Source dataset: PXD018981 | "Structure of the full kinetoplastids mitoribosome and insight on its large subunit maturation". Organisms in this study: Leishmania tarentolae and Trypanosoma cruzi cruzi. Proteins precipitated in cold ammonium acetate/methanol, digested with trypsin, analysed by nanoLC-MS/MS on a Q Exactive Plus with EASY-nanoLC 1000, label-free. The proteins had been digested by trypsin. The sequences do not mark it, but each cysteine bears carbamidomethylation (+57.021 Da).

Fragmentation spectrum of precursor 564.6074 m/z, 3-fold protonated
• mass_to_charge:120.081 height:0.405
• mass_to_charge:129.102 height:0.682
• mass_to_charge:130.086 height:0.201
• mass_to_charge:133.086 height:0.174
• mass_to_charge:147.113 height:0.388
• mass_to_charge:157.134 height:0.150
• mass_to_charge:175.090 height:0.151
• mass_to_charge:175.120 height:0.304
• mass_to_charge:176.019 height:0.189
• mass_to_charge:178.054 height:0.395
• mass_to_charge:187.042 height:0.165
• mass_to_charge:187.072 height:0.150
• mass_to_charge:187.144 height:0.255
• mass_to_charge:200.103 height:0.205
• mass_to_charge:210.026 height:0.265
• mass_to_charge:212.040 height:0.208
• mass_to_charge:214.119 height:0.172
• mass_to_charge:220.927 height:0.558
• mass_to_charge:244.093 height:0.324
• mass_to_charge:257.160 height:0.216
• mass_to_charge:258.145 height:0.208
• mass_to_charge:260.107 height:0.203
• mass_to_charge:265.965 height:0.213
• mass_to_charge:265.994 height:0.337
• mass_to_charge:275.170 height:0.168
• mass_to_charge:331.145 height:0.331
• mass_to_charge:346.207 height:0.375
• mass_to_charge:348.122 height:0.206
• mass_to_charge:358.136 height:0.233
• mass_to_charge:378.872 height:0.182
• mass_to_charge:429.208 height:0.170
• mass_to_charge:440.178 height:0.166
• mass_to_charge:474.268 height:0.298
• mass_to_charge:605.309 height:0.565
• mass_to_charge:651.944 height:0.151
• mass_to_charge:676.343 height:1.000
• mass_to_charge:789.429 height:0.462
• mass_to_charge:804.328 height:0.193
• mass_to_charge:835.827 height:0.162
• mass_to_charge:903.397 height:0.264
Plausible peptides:
1) GGENVTMDVLAMQAQK (confidence 99%)
Modified residues: none
Calculated mass: 1690.8018 Da
Precursor mass error: -0.9 ppm
Intensity explained: 61%
Cleavages seen: 10 of 15
Source protein: Dihydrolipoyl dehydrogenase (LtaPh_3235200, A0A640KRD1)
Position in protein: 82-97
Observed mass: 1690.800 Da
Order taken from the database: G1-E3, V5-D8
Identified fragments:
129.102,y1-H2O
130.086,y1-NH3
147.113,y1
187.072,internal GE
200.103,internal QA
214.119,internal NV
244.093,b3
257.160,y2-H2O
258.145,y2-NH3
260.107,internal MQ
275.170,y2
331.145,internal AMQ
346.207,y3
348.122,internal TMD
358.136,b4
440.178,b5-NH3
474.268,y4
605.309,y5
676.343,y6
789.429,y7
804.328,b8
903.397,b9